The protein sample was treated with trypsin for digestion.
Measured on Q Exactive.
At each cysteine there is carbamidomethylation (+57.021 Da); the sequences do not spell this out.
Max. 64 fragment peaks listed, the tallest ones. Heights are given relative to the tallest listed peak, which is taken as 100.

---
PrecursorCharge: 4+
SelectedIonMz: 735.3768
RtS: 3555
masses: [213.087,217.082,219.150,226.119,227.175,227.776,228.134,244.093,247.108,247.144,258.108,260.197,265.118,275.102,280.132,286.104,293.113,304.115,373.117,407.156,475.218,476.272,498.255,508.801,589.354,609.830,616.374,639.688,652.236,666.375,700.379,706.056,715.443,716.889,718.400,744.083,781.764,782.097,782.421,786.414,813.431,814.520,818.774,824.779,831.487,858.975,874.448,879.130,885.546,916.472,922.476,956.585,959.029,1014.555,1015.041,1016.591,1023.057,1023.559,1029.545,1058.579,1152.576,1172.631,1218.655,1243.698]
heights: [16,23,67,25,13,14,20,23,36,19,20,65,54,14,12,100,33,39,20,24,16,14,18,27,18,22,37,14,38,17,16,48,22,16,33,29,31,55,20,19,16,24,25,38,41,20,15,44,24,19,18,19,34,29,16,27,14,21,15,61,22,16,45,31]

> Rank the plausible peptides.
SSEYENLAQSLKQEISDGKIELSELK (99%)

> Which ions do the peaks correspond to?
260.197 (y2), 476.272 (y4), 589.354 (y5), 718.400 (y6), 831.487 (y7), 1016.591 (y9), 508.801 (y9^2+), 1218.655 (y11), 609.830 (y11^2+), 666.375 (y12^2+), 858.975 (y15^2+), 959.029 (y17^2+), 639.688 (y17^3+), 1023.057 (y18^2+), 1058.579 (y19^2+), 706.056 (y19^3+), 781.764 (y21^3+), 824.779 (y22^3+), 879.130 (y23^3+), 304.115 (b3), 700.379 (y6-H2O), 786.414 (y14-NH3^2+), 1014.555 (y18-NH3^2+), 286.104 (b3-H2O), 217.082 (internal SE), 228.134 (internal NL), 244.093 (internal EN), 258.108 (internal QE), 265.118 (internal EY-CO), 275.102 (internal EY-H2O), 293.113 (internal EY), 407.156 (internal YEN), 782.097 (y21^3+ isotope), 1023.559 (y18^2+ isotope)

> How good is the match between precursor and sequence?
Calc. m/z 735.3777, error -1.3 ppm.

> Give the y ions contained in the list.
y2, y4, y5, y6, y7, y9, y11, y12, y15, y17, y18, y19, y21, y22 and y23.

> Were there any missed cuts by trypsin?
No cut occurred after K12 and K19, so the count is 2.